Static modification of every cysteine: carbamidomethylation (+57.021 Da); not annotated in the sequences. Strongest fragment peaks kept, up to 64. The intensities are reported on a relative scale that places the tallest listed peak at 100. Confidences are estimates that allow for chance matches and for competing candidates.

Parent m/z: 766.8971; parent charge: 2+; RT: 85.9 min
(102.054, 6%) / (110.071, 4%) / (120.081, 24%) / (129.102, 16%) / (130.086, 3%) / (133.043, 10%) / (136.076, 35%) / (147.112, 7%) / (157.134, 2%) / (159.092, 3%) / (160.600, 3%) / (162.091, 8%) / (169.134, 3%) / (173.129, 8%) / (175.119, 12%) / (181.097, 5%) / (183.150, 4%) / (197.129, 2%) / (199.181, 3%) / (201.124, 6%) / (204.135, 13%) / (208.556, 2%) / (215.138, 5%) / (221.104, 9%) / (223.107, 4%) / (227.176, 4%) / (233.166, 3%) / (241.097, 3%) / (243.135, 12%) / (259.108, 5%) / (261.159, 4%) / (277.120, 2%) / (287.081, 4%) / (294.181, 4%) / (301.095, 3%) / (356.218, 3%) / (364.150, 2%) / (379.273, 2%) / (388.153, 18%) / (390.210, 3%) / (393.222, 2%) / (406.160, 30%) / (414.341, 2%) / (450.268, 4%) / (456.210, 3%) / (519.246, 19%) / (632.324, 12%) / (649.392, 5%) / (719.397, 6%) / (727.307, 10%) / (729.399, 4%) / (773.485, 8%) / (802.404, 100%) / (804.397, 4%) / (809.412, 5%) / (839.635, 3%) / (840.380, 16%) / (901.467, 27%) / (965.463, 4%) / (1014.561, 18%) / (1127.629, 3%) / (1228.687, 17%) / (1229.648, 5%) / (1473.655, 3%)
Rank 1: (ac)-FSEILVPTVDNTR 90%
PTMs: acetylation on the N-terminus
Chemical formula: C68H109N17O23
Theoretical neutral mass: 1531.7882 Da
Mass error: -5.6 ppm
Intensity explained: 58%
Backbone bonds with an ion: 7 of 12
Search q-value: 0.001
Taxon: Drosophila melanogaster
Measured neutral mass: 1531.780 Da
Assigned peaks: 102.054 immonium E | 120.081 immonium F | 162.091 a1 | 169.134 int. VP-CO | 173.129 int. TV-CO | 175.119 y1 | 197.129 int. VP | 199.181 int. IL-CO | 201.124 int. TV | 215.138 int. EI-CO | 227.176 int. IL | 243.135 int. EI | 259.108 b2-H2O | 277.120 b2 | 356.218 int. EIL | 388.153 b3-H2O | 390.210 y3 | 406.160 b3 | 519.246 b4 | 632.324 b5 | 802.404 y7 | 901.467 y8 | 1014.561 y9 | 1127.629 y10

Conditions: The analysed material came from Drosophila melanogaster. Sample conditions: strain: w1118; material: sperm from seminal vesicles; time: 7 days old; medium: cornmeal medium. Cleaved with trypsin. The experiment used Q Exactive as its mass spectrometer.